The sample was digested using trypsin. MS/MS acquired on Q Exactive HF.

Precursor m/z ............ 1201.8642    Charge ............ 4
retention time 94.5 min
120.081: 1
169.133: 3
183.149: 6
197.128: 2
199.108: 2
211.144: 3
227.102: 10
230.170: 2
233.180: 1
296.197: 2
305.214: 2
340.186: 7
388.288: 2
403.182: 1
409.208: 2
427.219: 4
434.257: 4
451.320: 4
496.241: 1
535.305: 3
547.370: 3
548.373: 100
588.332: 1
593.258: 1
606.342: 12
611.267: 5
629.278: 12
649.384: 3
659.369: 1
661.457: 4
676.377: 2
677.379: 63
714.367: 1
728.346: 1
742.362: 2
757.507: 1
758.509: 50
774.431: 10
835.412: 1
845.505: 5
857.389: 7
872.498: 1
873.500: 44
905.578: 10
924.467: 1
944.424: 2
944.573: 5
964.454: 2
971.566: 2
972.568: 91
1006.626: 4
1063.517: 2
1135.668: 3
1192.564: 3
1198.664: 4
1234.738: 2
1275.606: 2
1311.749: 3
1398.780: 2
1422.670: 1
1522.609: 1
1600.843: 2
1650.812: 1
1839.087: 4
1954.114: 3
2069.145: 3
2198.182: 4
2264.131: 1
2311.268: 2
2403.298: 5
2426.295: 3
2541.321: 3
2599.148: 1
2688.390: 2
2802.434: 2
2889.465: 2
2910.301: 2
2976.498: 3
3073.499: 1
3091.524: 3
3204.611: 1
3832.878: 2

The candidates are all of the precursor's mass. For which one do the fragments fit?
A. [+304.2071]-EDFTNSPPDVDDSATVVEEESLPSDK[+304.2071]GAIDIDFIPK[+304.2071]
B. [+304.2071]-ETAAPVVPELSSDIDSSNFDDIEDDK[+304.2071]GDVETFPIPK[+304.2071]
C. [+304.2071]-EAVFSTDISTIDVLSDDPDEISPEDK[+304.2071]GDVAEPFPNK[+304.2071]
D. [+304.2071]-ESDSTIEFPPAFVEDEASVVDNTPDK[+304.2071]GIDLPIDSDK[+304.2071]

The answer is B. Match counts for b and y ions: 5 for A, 34 for B, 2 for C and 2 for D.

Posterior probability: 0.99
Annotation:
548.37  y2+
972.57  b7+
677.38  b4+
758.51  y4+
873.50  b6+
606.34  b3+
629.28  internal PELSSD
774.43  b5+
227.10  internal PE
905.58  y5+
340.19  internal PEL
183.15  internal PI-CO
944.57  a7+
845.51  a6+
1198.66  b9+
2198.18  y14+
1839.09  y11+
451.32  y1+
1006.63  y6+
661.46  y3+
427.22  internal PELS
434.26  b1+
2541.32  y17+
1954.11  y12+
1311.75  b10+
3091.52  y22+
535.31  b2+
2069.15  y13+
1135.67  y7+
2976.50  y21+
169.13  internal PV-CO
649.38  a4+
211.14  internal PI
2426.30  y16+
305.21  intact tag
2311.27  y15+
199.11  internal PE-CO
197.13  internal PV
2688.39  y18+
2802.43  y19+
3832.88  y29+
2889.47  y20+
1234.74  y8+
296.20  internal PVV
1398.78  b11+
1600.84  b13+
403.18  internal LSSD
120.08  imm(F)
3204.61  y23+
659.37  b4-H2O+
2264.13  b19+
3073.50  y22-H2O+
588.33  b3-H2O+